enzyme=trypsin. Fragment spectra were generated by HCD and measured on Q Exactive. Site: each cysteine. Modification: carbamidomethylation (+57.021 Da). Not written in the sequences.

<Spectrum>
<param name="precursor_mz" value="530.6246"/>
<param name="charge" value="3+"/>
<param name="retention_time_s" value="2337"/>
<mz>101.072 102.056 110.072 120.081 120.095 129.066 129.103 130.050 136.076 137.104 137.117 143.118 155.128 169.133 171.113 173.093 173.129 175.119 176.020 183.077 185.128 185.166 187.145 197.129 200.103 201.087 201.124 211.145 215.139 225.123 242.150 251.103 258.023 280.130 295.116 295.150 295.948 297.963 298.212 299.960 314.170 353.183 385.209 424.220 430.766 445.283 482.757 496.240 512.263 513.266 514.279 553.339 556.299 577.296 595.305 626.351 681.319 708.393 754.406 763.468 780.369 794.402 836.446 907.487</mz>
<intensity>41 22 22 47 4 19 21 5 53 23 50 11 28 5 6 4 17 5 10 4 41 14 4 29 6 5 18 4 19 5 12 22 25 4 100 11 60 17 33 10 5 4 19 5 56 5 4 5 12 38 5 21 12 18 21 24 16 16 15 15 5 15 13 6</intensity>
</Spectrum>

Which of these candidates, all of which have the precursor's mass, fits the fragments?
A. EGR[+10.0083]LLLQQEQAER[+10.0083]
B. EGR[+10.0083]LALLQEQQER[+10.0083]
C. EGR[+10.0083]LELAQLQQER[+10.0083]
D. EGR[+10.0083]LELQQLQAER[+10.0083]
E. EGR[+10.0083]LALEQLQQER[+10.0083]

Result: D, EGR[+10.0083]LELQQLQAER[+10.0083]. How many b and y ions does each candidate match? 5 for A, 4 for B, 6 for C, 11 for D and 4 for E.

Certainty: high
Assignments:
- y1, 185.128
- y2, 314.170
- y3, 385.209
- y4, 513.266
- y5, 626.351
- y6, 754.406
- b3, 353.183
- b5, 595.305
- b6, 708.393
- b7, 836.446
- b8^2, 482.757
- y4-NH3, 496.240
- b4-NH3^2, 225.123
- b5-H2O, 577.296
- a1, 102.056
- imm(Q), 101.072